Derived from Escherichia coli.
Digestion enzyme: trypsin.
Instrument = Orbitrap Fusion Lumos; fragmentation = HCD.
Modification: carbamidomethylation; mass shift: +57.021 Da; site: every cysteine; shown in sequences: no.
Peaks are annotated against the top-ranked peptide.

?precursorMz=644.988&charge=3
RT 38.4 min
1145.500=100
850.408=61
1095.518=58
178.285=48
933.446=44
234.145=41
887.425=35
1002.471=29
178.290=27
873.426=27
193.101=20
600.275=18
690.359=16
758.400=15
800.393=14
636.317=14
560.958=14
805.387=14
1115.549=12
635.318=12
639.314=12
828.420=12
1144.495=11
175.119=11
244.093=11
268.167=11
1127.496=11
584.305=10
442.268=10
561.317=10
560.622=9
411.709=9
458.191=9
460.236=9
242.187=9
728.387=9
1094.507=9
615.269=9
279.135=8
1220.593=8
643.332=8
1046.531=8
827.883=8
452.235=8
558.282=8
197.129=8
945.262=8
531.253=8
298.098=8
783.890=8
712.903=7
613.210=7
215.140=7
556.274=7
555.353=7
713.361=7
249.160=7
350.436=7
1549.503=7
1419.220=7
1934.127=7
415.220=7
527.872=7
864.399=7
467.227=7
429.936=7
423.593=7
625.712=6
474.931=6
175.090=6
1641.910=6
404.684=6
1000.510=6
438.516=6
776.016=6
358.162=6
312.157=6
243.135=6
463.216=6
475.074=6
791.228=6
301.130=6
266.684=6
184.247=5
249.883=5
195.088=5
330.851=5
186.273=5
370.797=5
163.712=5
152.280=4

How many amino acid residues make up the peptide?
Residue count: 16.

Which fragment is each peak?
175.090 (y3++); 234.145 (y2); 463.216 (y4); 467.227 (b7++); 556.274 (y10-NH3++); 558.282 (b9-H2O++); 561.317 (b4); 600.275 (y5); 639.314 (parent-NH3+++); 690.359 (b5); 713.361 (y6); 783.890 (b13-H2O++); 800.393 (y7); 805.387 (b6); 850.408 (b14++); 887.425 (y8); 933.446 (b7); 1000.510 (y9); 1046.531 (b8); 1115.549 (b9-H2O); 1220.593 (b10)

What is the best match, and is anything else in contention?
RQIYEDQLSSLHNDSK (near certain)

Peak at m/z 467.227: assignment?
The signal at m/z 467.227 is annotated b7++: the first 7 residues (RQIYEDQ), charge 2+.

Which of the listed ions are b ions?
b4, b5, b6, b7, b8, b10 and b14.